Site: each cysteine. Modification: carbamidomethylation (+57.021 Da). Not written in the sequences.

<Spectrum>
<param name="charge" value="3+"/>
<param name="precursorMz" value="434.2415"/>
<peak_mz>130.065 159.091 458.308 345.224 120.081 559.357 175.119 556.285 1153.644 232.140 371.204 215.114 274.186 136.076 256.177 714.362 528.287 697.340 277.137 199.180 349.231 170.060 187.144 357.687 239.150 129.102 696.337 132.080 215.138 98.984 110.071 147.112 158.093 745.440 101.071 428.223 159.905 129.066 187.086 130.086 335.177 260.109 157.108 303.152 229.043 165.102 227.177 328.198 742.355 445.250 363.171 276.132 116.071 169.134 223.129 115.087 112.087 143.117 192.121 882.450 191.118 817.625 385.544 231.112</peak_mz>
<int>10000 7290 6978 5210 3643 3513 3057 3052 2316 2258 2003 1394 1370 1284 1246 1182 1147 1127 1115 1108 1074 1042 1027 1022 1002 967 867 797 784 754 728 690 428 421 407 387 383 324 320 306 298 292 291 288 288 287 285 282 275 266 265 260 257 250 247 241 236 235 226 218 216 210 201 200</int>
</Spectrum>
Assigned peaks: [(175.119, "y1"), (232.140, "y2"), (345.224, "y3"), (458.308, "y4"), (559.357, "y5"), (745.440, "y6"), (256.177, "b2"), (371.204, "b3"), (428.223, "b4"), (556.285, "b5"), (742.355, "b6"), (157.108, "y1-H2O"), (158.093, "y1-NH3"), (215.114, "y2-NH3"), (328.198, "y3-NH3"), (239.150, "b2-NH3"), (120.081, "b2-NH3(2+)"), (363.171, "b6-NH3(2+)"), (528.287, "a5"), (187.144, "internal TL-CO"), (199.180, "internal LI-CO"), (215.138, "internal TL"), (227.177, "internal LI"), (101.071, "imm Q"), (112.087, "imm R-NH3"), (159.091, "imm W")]
Proposed peptides:
  VRN[Deamidated]GQWTLIGR (99%)
Theoretical neutral mass: 1299.7048 Da
Explained intensity: 60%
Backbone bonds with an ion: 9 of 10
Protein match: Peptidyl-glycine alpha-amidating monooxygenase (PAM, P19021)
Position in protein: 250-260
Observed mass: 1299.703 Da
Stretches of unproven order: V1-R2

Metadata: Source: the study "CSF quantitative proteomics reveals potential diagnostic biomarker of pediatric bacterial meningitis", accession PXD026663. The material is from Homo sapiens. Digestion was done with trypsin. Instrument = Q Exactive. The software merged each recognised isotope cluster into one peak at charge 1.